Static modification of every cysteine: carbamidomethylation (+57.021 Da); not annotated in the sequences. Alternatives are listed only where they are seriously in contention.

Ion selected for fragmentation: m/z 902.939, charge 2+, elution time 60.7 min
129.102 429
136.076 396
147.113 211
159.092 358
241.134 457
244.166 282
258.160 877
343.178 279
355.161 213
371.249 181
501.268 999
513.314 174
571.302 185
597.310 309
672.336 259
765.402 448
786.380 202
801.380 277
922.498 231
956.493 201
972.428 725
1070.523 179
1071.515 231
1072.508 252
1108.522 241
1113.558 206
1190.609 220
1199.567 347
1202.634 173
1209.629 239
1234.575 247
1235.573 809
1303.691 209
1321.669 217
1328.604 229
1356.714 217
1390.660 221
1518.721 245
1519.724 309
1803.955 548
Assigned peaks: 147.11 y1 +K, 672.34 y5, 801.38 y6 +E, 972.43 y8 +GN, 1071.52 y9 +V, 1234.58 y10 +Y, 1390.66 y12 +GV, 1518.72 y14 +GA, 343.18 b3 +WVG, 129.10 y1-H2O, 258.16 a2, 136.08 immonium Y, 159.09 immonium W, 1235.57 y10 13C, 1519.72 y14 13C
Likeliest peptide: WVGAGVYVGNENTFYK isolated at M+1
Confidence: fairly confident, 90%
Other contenders: n/a
Mods: none
Theoretical neutral mass: 1802.8628 Da
Explained intensity: 45%
Backbone bonds with an ion: 9 of 15
Measured neutral mass: 1803.863 Da (M+1 peak)
Residues the ladder does not order: W1-V2, G5-V6, G9-N10, N12-Y15
Probably co-isolated: SARPGQPAPMDGAIFSSLGLHELEPK, charge 3, m/z 902.46; its peaks: 244.17 y2, 597.31 b6, 765.40 b8, 922.50 y8, 1108.52 b11, 1356.71 y12

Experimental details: The sample: organism: Treponema phagedenis; material: cell pellet. The protease here was trypsin. Data acquired on Q Exactive.